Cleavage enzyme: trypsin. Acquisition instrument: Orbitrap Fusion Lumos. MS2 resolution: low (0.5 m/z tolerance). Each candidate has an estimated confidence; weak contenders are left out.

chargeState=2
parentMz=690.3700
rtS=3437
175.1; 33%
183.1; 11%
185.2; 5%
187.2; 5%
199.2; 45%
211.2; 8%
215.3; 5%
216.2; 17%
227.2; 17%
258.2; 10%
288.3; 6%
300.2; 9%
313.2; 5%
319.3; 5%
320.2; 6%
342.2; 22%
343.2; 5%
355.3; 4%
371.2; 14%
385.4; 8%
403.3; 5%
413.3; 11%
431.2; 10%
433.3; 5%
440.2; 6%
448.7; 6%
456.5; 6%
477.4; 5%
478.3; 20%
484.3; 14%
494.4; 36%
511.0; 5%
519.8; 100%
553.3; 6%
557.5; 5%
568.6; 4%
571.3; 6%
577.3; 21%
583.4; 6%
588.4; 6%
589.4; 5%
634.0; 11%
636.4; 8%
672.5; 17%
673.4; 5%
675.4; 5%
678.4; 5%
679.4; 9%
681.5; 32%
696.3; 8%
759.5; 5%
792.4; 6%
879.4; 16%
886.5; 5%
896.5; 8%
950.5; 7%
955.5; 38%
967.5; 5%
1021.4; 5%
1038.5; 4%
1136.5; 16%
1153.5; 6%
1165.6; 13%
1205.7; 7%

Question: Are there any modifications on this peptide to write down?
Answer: No, nothing to report.

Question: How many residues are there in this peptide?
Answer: It has 12 residues.

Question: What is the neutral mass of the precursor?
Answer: Take the m/z, subtract 1.00728, multiply what remains by 2, and you get 1378.725 Da.

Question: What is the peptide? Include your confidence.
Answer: LIDAASLSDYRR - 99%

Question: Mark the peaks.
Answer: 175.1 -> y1; 199.2 -> a2; 227.2 -> b2; 313.2 -> y2-H2O; 342.2 -> b3; 385.4 -> a4; 413.3 -> b4; 448.7 -> y7 2+; 477.4 -> y3-NH3; 484.3 -> b5; 494.4 -> y3; 519.8 -> y9 2+; 553.3 -> b6-H2O; 571.3 -> b6; 577.3 -> y10 2+; 634.0 -> y11 2+; 678.4 -> y5-H2O; 679.4 -> y5-NH3; 681.5 -> parent-H2O 2+; 696.3 -> y5; 792.4 -> y6-NH3; 879.4 -> y7-NH3; 886.5 -> b9; 896.5 -> y7; 950.5 -> y8-NH3; 967.5 -> y8; 1038.5 -> y9; 1136.5 -> y10-NH3; 1205.7 -> b11

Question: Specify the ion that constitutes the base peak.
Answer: That peak, m/z 519.8, is y9 2+: the last 9 residues (AASLSDYRR), charge 2+.

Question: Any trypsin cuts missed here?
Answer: No cut occurred after R11, so the count is 1.

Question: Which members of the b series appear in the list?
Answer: b2, b3, b4, b5, b6, b9 and b11.